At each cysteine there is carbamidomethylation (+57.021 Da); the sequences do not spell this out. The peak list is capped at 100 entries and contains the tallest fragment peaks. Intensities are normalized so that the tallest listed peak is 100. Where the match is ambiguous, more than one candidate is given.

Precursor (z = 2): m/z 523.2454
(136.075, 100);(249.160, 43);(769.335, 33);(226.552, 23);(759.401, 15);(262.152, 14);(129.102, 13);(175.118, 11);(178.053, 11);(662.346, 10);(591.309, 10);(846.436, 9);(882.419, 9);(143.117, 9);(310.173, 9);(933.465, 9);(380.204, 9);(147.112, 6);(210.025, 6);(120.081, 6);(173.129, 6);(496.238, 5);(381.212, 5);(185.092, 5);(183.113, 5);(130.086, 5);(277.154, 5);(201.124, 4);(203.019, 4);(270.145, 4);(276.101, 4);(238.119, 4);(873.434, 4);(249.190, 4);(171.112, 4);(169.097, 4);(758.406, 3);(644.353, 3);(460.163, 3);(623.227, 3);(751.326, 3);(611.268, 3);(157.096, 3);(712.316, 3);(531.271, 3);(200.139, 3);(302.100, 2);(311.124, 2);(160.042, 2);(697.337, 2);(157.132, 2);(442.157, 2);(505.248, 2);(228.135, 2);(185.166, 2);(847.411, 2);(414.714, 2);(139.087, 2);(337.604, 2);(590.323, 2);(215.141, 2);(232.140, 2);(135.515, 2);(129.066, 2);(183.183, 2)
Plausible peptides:
  YLGTDDAYK, probability 99%
PTMs: none; Chemical formula: C47H68N10O17; Error: -0.1 ppm; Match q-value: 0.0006; Protein: CTP synthase (pyrG, A0ABX5QUF2); Residues: 290-298; Protein's organism: Fervidobacterium changbaicum; Precursor neutral mass: 1044.476 Da; Order not fixed by the main ion series: none
Fragment matches:
136.075 imm Y
249.160 a2+
769.335 y7+
129.102 y1-H2O+
882.419 y8+
143.117 internal LG-CO
310.173 y2+
147.112 y1+
496.238 y4+
381.212 y3+
130.086 y1-NH3+
277.154 b2+
171.112 internal LG
751.326 y7-H2O+
611.268 y5+
712.316 y6+

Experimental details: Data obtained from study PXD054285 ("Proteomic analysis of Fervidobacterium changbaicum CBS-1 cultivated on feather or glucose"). Material from Fervidobacterium changbaicum was analysed. Experimental condition: strain: CBS-1; genome: CP026721. The peptides come from proteins digested with trypsin. Source instrument: Orbitrap Exploris 480.